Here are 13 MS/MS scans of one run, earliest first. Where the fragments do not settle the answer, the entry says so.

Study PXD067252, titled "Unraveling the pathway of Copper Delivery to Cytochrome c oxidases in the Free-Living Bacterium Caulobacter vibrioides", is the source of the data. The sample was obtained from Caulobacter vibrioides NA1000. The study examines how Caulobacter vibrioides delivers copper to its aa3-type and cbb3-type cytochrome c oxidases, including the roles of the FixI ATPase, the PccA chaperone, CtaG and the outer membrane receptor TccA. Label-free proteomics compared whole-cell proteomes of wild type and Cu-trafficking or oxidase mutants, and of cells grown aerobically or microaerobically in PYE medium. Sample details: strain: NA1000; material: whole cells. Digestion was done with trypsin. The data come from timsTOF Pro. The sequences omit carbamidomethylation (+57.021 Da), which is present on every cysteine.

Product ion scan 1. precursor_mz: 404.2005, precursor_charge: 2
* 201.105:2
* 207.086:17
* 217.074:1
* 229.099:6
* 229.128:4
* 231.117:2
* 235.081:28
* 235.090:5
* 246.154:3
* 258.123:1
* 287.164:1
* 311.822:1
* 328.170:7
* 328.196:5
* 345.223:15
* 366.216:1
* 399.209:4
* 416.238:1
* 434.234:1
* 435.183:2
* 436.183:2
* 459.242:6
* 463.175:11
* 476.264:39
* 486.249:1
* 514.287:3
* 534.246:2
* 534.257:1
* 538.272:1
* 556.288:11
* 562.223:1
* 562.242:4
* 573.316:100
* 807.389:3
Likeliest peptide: no confident match

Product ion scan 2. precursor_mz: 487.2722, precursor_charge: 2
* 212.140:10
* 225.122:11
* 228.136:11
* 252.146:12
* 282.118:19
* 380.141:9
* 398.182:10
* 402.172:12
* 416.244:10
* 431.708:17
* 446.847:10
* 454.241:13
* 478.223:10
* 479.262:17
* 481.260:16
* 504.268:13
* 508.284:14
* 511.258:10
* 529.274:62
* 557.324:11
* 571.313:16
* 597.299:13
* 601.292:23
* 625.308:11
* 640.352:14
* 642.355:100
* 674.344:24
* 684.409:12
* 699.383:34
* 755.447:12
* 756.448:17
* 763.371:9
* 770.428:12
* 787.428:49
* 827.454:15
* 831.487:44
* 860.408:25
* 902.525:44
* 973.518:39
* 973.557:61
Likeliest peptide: unidentified

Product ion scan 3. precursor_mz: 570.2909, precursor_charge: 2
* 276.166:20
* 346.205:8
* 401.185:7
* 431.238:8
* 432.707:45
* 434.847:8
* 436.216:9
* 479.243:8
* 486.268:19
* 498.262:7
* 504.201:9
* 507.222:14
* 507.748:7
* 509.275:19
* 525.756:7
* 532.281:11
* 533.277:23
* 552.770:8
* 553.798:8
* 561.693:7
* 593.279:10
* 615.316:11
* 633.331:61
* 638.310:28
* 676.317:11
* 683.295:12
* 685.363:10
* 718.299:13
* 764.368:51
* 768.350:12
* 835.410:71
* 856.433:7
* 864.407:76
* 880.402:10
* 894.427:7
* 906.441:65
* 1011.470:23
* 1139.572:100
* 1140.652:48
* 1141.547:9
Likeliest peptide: none found
Part of the spectrum fits: AYAAMTTNAAR, 2+, precursor 570.78. Ions: 431.238 is y4 | 532.281 is y5 | 633.331 is y6 | 764.368 is y7 | 835.410 is y8 | 906.441 is y9

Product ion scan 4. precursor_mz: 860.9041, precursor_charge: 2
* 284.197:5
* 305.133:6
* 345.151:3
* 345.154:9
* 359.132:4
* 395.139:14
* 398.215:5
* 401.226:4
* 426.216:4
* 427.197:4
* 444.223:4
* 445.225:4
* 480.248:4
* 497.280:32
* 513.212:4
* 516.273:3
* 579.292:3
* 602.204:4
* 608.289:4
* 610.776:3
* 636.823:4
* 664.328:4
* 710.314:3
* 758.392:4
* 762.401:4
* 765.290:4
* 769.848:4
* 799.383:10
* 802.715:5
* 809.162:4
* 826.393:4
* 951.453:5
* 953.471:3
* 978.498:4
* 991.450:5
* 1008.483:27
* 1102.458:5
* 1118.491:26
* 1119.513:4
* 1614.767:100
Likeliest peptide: unidentified

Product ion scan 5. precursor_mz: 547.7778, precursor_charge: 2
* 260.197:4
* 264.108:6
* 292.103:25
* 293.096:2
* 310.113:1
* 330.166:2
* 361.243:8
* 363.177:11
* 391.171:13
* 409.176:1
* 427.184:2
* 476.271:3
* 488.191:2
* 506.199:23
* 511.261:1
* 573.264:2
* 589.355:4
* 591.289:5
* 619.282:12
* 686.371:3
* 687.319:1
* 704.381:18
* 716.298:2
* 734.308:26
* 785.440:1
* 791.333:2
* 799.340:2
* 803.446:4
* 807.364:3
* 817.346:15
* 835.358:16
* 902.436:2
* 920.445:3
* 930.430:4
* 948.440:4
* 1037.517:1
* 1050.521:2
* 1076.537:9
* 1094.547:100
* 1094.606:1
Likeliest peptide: no reliable match

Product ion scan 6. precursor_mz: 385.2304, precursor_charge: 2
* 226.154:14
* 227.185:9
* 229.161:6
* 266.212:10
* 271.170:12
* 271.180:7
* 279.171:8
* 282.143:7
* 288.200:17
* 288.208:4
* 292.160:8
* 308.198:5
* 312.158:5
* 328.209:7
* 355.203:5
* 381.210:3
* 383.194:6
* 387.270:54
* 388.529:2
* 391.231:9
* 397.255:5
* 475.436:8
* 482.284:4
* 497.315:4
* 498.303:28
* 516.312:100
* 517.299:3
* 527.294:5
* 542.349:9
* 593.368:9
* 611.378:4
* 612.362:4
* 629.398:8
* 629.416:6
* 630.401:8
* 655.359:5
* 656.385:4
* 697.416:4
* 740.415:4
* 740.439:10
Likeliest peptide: no reliable match

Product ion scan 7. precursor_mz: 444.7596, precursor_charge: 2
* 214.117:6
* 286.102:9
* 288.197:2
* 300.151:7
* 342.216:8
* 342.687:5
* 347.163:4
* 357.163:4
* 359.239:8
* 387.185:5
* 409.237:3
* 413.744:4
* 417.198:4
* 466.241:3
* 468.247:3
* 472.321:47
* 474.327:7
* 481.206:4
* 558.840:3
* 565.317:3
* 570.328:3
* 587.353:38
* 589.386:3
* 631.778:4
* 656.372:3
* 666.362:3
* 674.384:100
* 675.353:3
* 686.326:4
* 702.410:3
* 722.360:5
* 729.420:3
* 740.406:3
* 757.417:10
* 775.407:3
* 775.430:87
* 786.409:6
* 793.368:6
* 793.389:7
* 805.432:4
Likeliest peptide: no reliable match

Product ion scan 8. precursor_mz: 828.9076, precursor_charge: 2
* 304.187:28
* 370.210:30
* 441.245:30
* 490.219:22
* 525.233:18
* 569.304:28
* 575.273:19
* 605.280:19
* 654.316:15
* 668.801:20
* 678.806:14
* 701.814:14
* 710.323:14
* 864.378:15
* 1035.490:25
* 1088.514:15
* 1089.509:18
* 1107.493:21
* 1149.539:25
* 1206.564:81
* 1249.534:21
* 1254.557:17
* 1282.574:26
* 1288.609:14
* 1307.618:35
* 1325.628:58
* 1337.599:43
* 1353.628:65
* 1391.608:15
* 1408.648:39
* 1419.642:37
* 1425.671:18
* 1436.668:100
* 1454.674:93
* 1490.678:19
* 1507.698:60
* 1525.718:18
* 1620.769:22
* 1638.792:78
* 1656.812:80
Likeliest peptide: unidentified

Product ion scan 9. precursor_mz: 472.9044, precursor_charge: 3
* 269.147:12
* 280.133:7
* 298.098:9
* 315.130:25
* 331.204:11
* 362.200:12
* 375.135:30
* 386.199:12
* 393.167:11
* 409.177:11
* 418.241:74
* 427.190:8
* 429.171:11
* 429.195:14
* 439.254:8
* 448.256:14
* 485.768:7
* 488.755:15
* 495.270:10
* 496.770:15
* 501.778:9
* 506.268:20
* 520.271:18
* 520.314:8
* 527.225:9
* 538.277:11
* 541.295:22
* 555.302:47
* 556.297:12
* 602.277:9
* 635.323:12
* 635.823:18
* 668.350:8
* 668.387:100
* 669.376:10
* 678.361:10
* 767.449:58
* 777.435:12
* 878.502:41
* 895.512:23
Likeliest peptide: not identified

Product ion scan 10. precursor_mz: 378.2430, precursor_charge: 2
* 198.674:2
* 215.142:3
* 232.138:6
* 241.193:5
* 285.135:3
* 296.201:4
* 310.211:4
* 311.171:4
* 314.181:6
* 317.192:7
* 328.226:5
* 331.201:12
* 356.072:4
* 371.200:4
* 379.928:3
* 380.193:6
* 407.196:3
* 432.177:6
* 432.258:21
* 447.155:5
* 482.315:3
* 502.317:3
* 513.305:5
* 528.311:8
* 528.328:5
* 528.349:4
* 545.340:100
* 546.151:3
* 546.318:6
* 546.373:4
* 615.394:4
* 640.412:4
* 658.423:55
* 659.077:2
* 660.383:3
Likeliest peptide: unassigned

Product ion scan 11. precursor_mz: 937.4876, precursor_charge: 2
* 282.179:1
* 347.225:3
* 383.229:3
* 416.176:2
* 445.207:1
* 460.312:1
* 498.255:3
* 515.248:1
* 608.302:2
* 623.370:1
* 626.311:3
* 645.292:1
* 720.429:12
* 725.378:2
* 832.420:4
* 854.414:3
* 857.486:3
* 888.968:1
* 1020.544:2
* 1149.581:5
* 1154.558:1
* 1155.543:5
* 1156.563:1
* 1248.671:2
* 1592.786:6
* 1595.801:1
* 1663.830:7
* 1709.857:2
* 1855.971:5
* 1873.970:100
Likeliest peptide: no reliable match

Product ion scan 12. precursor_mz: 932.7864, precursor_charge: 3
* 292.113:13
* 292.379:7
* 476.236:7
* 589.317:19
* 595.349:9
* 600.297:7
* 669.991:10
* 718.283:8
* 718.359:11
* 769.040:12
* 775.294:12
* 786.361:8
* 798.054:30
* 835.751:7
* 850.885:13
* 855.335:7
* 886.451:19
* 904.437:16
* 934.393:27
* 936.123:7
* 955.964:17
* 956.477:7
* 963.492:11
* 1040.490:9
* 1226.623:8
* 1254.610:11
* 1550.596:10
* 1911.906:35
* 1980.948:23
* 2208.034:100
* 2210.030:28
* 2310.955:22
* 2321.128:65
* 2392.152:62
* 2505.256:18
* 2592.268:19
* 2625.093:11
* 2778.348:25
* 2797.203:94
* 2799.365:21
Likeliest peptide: none found

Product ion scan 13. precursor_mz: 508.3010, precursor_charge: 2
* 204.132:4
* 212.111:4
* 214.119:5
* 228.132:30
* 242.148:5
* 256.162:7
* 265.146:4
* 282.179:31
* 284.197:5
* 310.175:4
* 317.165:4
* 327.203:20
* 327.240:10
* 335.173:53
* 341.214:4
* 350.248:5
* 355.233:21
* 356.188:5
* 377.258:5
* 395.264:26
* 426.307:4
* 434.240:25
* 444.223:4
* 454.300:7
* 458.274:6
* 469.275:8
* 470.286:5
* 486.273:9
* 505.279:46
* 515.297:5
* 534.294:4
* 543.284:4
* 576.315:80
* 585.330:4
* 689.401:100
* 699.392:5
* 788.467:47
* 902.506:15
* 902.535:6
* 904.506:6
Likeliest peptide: no reliable match